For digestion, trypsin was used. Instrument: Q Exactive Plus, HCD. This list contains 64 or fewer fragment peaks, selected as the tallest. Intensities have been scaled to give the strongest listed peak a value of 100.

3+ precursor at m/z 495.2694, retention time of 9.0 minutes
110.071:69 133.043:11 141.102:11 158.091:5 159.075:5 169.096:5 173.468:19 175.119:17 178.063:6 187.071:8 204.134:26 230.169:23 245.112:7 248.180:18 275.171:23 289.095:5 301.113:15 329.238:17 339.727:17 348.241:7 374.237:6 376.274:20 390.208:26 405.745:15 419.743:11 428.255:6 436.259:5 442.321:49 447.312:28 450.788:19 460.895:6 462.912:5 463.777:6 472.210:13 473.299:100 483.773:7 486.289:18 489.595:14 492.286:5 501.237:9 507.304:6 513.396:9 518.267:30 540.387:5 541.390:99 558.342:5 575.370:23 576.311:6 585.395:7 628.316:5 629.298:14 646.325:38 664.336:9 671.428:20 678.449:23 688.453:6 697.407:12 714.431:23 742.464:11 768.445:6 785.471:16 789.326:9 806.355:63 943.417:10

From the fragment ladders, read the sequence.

Charge 3+ and m/z 495.2694 put the neutral mass of the precursor at 1482.786 Da.

Beginning at water plus a proton (19.018), read the y ions from the C-terminus:
y1 175.119: +156.101 = R
y 390.208: +215.089 = maybe N + T, or Q + S; order not shown
y 518.267: +128.059 = Q
y 646.325: +128.058 = Q
y 806.355: +160.030 = C(+57.02)
y 943.417: +137.062 = H
From the final y ion to the whole peptide (MH+): 540.38 = an open gap

Take a proton (1.007) as the start and read the b series from the N-terminus:
b1 329.238: +328.231 = V with the terminal +229.16
b2 442.321: +113.083 = L/I
b3 541.390: +99.069 = V
b4 678.449: +137.059 = H

Partial sequence: (tmt)-VLVHC(cam)QQ[215.089 Da]R. Read L as L or I.

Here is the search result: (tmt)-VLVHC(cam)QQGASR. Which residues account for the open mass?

215.089 = GAS (calculated 215.091)
Whole peptide: calculated 1482.793 Da, measured 1482.786.

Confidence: confident
Peaks accounted for:
mz,ion
110.071,imm(H)
133.043,imm(C(cam))
158.091,y1-NH3
159.075,int. AS
175.119,y1
230.169,cleaved tag
289.095,int. C(cam)Q
329.238,b1
339.727,b4²⁺
390.208,y4
419.743,b5²⁺
442.321,b2
472.210,y8²⁺
483.773,b6²⁺
489.595,precursor-NH3³⁺
501.237,y5-NH3
513.396,a3
518.267,y5
541.390,b3
576.311,b8²⁺
628.316,y6-H2O
629.298,y6-NH3
646.325,y6
678.449,b4
789.326,y7-NH3
806.355,y7
943.417,y8